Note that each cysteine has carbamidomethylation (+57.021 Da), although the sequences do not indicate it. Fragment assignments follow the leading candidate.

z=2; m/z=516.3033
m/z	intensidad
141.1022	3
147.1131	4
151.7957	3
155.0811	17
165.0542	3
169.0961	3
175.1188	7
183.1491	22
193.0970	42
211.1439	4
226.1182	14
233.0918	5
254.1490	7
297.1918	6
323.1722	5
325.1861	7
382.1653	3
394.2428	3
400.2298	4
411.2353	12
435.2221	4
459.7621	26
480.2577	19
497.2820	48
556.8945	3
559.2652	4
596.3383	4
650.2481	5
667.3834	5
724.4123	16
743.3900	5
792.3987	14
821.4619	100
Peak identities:
| m/z | ion |
|---|---|
| 175.1188 | y(1) |
| 400.2298 | y(4) |
| 497.2820 | y(5) |
| 667.3834 | y(7) |
| 724.4123 | y(8) |
| 821.4619 | y(9) |
| 411.2353 | y(9)^2 |
| 459.7621 | y(10)^2 |
| 211.1439 | b(2) |
| 480.2577 | y(5)-NH3 |
| 183.1491 | a(2) |
| 155.0811 | int. PG |
| 226.1182 | int. PGA |
| 323.1722 | int. PPGA |
| 325.1861 | int. PGAV |
Top candidate: LPPGAVPPGAR
P(correct): 0.99
Mods: none | Molecular formula: C47H78N14O12 | Precursor mass error: -0.3 ppm | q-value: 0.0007 | Protein's organism: Homo sapiens | Measured neutral mass: 1030.592 Da | Order taken from the database: A5-V6, P8-A10

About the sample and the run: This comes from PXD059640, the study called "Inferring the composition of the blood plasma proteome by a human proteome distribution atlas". The biological material was derived from Homo sapiens. Protein cleavage by trypsin. The instrument was Q Exactive, and the fragmentation method was HCD.